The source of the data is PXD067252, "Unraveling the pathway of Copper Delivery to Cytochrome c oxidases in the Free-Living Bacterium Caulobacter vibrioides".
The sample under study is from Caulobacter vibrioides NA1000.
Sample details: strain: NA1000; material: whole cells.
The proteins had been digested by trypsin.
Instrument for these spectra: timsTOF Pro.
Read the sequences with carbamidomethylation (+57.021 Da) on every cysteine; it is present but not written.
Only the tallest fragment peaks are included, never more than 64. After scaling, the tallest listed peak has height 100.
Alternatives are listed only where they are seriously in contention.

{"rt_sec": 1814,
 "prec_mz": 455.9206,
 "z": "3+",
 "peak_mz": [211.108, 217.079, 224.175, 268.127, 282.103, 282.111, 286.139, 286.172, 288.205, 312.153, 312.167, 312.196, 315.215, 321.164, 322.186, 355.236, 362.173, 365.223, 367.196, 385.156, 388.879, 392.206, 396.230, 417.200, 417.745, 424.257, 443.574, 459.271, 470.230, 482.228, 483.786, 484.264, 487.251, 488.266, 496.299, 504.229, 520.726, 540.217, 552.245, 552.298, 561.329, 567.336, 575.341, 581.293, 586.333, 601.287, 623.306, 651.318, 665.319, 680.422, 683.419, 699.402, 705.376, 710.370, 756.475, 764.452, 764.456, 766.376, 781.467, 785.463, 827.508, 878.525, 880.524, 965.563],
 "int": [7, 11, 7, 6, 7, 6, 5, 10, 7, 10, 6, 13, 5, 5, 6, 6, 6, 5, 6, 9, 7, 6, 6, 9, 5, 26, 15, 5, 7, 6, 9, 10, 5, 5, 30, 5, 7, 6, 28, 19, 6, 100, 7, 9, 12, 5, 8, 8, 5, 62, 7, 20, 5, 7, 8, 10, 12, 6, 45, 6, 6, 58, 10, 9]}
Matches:
  ALTDSPTLAAHLR 99%
Modifications: none; Molecular formula: C59H100N18O19; Calculated monoisotopic mass: 1364.7412 Da; Matched intensity: 46%; Protein match: RNA polymerase sigma-54 factor (rpoN, Q03408); Protein positions: 132-144; Order not fixed by the main ion series: A1-T3, A10-H11, L12-R13
Peaks accounted for:
288.205 → y(2)
496.299 → y(4)
567.336 → y(5)
680.422 → y(6)
781.467 → y(7)
878.525 → y(8)
965.563 → y(9)
286.172 → b(3)
764.452 → y(7)-NH3
470.230 → b(5)-H2O
268.127 → SPT-H2O internal
286.139 → SPT internal
322.186 → AHL internal
417.200 → LTDS internal